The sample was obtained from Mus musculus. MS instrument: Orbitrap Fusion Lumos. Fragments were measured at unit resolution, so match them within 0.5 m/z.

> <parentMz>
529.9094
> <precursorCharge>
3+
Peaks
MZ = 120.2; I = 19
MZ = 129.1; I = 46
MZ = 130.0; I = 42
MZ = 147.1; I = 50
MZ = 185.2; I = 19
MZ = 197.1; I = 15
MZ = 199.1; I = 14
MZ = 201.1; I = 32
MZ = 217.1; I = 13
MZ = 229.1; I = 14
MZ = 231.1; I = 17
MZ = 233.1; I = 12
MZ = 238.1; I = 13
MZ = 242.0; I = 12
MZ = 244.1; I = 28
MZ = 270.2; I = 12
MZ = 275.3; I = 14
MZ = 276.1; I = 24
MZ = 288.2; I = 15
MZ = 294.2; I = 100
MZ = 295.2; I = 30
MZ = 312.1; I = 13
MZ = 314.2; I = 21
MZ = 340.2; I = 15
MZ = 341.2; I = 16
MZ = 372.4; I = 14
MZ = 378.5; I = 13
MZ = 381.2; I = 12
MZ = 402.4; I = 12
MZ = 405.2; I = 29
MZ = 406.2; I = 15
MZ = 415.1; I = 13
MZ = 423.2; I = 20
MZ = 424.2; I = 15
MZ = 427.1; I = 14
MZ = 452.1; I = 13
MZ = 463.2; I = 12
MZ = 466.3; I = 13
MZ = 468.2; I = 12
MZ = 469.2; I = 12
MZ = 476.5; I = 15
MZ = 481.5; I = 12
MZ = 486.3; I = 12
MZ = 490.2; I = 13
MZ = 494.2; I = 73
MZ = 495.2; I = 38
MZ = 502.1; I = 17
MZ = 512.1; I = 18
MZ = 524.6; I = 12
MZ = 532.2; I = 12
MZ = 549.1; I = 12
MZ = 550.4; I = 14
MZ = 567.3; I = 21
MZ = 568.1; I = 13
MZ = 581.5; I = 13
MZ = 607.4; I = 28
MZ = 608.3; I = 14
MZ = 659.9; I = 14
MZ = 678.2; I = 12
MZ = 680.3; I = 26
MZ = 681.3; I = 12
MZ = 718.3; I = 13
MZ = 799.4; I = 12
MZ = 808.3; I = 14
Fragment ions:
129.1: y1-H2O
147.1: y1
276.1: y2-H2O
294.2: y2
494.2: y4-H3PO4
607.4: y5-H3PO4
608.3: y5-H3PO4 isotope
Top candidate: NDIDIAK(+42.01)AIS(+79.97)MM(+15.99)K (prob. 0.55) / (+42.01)-NDIDIAKAIS(+79.97)MM(+15.99)K (prob. 0.40)
These differ only in where the modification sits.
Species: Mus musculus